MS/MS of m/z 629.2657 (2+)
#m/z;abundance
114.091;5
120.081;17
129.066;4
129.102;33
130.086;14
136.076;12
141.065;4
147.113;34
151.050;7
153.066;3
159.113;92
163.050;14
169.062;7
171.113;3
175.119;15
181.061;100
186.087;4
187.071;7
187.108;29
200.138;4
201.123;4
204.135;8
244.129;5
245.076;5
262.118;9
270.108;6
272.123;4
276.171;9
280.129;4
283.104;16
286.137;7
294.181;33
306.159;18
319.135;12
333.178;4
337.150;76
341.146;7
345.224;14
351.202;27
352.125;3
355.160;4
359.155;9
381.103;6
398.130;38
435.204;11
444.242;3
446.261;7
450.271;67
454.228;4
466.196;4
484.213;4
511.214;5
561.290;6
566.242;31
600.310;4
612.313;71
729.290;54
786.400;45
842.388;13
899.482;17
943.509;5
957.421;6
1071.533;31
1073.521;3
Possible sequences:
#1 EGNDLYMEMR	confident
Modifications: none | Formula: C51H80N14O19S2 | Calculated mass: 1256.5166 Da | Order not fixed by the main ion series: E1-G2, L5-Y6
Explained peaks: immonium Y (136.076), b2-H2O+ (169.062), y1+ (175.119), b2+ (187.071), b3-H2O+ (283.104), y2+ (306.159), b4-H2O+ (398.130), y3+ (435.204), b5-H2O+ (511.214), y4+ (566.242), y6+ (842.388), y7+ (957.421)

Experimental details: Sample organism: Brachypodium distachyon. Conditions of this sample: material: leaf; health: healthy; extract: co-immunoprecipitation eluate, in-gel trypsin digest. Peptides were produced with trypsin as the protease. MS used: Q Exactive HF. Where isotope peaks gave a fragment's charge, it was converted to its singly charged m/z.